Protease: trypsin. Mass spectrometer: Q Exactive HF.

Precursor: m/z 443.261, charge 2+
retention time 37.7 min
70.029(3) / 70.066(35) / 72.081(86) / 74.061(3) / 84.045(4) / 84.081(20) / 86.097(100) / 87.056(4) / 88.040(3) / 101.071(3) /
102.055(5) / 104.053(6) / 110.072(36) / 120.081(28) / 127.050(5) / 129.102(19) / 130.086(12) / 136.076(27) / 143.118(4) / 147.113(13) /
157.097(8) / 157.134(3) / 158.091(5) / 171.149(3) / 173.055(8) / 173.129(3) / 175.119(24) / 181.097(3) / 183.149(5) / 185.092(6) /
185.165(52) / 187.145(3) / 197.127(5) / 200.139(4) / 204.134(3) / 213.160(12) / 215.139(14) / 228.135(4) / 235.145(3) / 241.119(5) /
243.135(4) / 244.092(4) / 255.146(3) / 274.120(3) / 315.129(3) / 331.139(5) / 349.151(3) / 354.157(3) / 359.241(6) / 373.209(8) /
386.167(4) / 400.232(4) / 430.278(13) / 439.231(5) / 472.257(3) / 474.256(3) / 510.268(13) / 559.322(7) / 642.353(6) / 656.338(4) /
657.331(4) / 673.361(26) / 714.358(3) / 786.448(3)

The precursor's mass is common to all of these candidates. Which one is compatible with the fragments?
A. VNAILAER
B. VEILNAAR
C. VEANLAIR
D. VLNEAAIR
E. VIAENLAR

The answer is D, VLNEAAIR. For the b and y ions, the match counts are 2 for A, 2 for B, 3 for C, 7 for D and 5 for E.

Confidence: 99%
Matched peaks: 86.097 (L/I immonium), 72.081 (V immonium), 185.165 (a2), 673.361 (y6), 175.119 (y1), 430.278 (y4), 213.160 (b2), 559.322 (y5), 359.241 (y3), 102.055 (E immonium), 158.091 (y1-NH3), 244.092 (internal NE), 84.045 (E-H2O immonium), 656.338 (y6-NH3), 87.056 (N immonium), 228.135 (internal LN), 386.167 (internal NEAA), 200.139 (internal LN-CO), 315.129 (internal NEA), 786.448 (y7)